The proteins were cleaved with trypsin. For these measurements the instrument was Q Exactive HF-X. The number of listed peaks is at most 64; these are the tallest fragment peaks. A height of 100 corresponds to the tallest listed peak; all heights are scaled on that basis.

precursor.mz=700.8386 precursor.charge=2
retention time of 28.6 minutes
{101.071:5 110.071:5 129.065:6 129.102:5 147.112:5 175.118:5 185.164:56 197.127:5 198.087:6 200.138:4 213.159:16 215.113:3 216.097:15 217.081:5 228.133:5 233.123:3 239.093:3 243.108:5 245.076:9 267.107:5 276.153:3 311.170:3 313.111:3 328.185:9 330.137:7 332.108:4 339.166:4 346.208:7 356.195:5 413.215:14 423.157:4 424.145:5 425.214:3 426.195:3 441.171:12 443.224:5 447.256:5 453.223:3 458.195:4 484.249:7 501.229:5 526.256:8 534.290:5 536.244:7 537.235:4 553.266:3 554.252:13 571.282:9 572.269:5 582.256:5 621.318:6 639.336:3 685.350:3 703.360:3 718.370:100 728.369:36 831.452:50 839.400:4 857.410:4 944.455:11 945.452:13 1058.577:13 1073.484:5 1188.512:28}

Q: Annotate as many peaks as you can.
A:
- 147.112: y1 +K
- 276.153: y2 +E
- 413.215: y3 +H
- 484.249: y4 +A
- 728.369: y6 +PF
- 857.410: y7 +E
- 1073.484: y9 +ES
- 1188.512: y10 +D
- 213.159: b2 +LV
- 328.185: b3 +D
- 129.102: y1-H2O
- 839.400: y7-H2O
- 554.252: b10-H2O²⁺
- 185.164: a2
- 332.108: int DES
- 453.223: int PFAH
- 110.071: imm H

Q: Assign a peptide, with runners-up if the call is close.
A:
  LVDESEPFAHEK, probability 99%
Probable co-eluting peptide: GASQNIIPSSTGAAK (2+, m/z 701.37): b2 129.065, b3 216.097, y4 346.208, y5 447.256, b5 458.195, y6 534.290, b6 571.282, y7 621.318, y8 718.370, y9 831.452, y11 1058.577